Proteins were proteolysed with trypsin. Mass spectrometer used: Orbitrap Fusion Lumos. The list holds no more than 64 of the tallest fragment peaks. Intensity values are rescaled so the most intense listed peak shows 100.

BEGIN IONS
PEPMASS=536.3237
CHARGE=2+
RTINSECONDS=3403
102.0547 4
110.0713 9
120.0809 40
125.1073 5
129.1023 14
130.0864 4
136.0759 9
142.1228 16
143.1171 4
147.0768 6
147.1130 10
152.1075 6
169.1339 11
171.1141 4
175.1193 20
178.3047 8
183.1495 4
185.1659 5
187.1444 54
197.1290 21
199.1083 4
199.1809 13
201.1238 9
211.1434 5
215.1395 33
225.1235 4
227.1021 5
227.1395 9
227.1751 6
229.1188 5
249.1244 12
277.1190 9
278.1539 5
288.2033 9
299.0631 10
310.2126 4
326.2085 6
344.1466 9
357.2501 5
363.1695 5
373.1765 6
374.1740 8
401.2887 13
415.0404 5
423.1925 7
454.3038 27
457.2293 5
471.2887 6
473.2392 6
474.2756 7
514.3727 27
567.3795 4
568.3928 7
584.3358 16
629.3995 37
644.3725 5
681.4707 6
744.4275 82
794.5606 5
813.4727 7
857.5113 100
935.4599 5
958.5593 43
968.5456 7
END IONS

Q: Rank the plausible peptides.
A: LTIDDIILR
Probability correct: 0.99
Also possible: nothing close

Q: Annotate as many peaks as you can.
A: 175.1193 (y1); 288.2033 (y2); 401.2887 (y3); 514.3727 (y4); 629.3995 (y5); 744.4275 (y6); 857.5113 (y7); 958.5593 (y8); 215.1395 (b2); 197.1290 (b2-H2O); 310.2126 (b3-H2O); 187.1444 (a2); 199.1809 (internal-II-CO); 201.1238 (internal-ID-CO); 227.1751 (internal-II); 229.1188 (internal-ID); 344.1466 (internal-IDD); 457.2293 (internal-IDDI)

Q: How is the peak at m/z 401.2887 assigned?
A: Identity of m/z 401.2887: y3 - the last 3 residues (ILR), charge 1+.

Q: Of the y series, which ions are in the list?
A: y1, y2, y3, y4, y5, y6, y7 and y8.